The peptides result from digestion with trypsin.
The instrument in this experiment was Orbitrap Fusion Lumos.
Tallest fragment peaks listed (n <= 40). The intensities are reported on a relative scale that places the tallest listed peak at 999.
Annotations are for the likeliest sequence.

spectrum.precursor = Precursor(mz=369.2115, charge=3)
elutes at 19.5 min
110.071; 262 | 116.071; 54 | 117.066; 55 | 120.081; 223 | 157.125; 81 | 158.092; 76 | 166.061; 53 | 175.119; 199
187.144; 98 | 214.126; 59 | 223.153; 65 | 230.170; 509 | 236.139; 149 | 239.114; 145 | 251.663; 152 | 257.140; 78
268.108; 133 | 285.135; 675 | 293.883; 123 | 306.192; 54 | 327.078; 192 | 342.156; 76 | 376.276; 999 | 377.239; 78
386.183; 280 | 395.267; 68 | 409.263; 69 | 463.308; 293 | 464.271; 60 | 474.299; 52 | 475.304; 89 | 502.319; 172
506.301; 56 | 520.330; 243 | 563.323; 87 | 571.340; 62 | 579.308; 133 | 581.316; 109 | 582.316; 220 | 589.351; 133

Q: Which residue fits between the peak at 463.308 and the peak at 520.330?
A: The step is 57.022; glycine (G) has residue mass 57.021 and matches it.

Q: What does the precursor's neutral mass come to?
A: A neutral mass of 1104.613 Da follows from (m/z − 1.00728) × 3.

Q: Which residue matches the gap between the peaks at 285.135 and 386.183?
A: Peak-to-peak difference 101.048; matches threonine (T), residue mass 101.048.

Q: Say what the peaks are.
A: 376.276 [y1+ +K(+229.16)]; 463.308 [y2+ +S]; 520.330 [y3+ +G]; 285.135 [b2+ +FH]; 386.183 [b3+ +T]; 223.153 [y2-H2O++]; 502.319 [y3-H2O+]; 251.663 [y3-H2O++]; 589.351 [y4-H2O+]; 257.140 [a2+]; 239.114 [internal HT]; 110.071 [imm H]; 120.081 [imm F]; 230.170 [tag ion]

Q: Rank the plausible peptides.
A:
1. FHTISGSK(+229.16)	confident, 98%

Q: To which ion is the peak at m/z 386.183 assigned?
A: The peak at m/z 386.183 is the ion b3+, which here means the first 3 residues (FHT), charge 1+.

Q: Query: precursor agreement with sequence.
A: The calculated value is m/z 369.2116, and the resulting error is -0.3 ppm.